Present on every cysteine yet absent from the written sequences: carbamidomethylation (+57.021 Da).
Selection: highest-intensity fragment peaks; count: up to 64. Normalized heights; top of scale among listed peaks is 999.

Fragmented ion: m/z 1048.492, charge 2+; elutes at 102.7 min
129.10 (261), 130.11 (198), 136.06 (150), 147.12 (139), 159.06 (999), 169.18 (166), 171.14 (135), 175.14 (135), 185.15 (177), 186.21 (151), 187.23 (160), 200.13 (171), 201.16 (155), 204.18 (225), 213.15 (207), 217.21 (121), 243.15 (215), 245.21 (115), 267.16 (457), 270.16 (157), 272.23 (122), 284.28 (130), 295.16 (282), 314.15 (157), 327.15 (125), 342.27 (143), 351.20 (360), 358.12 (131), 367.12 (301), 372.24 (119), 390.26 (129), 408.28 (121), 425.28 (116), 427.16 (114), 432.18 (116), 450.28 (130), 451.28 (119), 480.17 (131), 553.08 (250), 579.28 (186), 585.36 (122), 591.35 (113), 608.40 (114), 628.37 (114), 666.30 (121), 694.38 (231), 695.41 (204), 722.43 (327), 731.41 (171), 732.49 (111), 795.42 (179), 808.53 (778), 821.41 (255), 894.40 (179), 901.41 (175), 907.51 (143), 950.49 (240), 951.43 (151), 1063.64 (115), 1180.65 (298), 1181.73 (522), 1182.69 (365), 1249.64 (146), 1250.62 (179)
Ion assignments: 147.12 y1+ +K, 204.18 y2+ +G, 351.20 y3+ +F, 480.17 y4+ +E, 608.40 y5+ +Q, 722.43 y6+ +N, 821.41 y7+ +V, 950.49 y8+ +E, 1063.64 y9+ +I, 1249.64 y11+ +GE, 731.41 y13++ +PD, 808.53 y15++ +PG, 901.41 y16++ +W, 295.16 b2+ +FF, 129.10 y1-H2O+, 591.35 y5-NH3+, 267.16 a2+, 159.06 W immonium, 951.43 y8+ 13C
Best hit: FFWPGPDGEIEVNQEFGK - firm
Monoisotopic mass: 2094.9687 Da | Matched intensity: 41% | Species: Mycolicibacterium smegmatis

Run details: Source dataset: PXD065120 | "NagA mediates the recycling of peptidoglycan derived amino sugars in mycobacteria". The sample was prepared from Mycolicibacterium smegmatis. Experimental condition: material: whole cells; medium: Middlebrook 7H9; time: mid-exponential phase (OD600 0.8); genotype: wild type. The peptides result from digestion with trypsin. Data acquired on Orbitrap Fusion. Fragment tolerance: 0.5 m/z.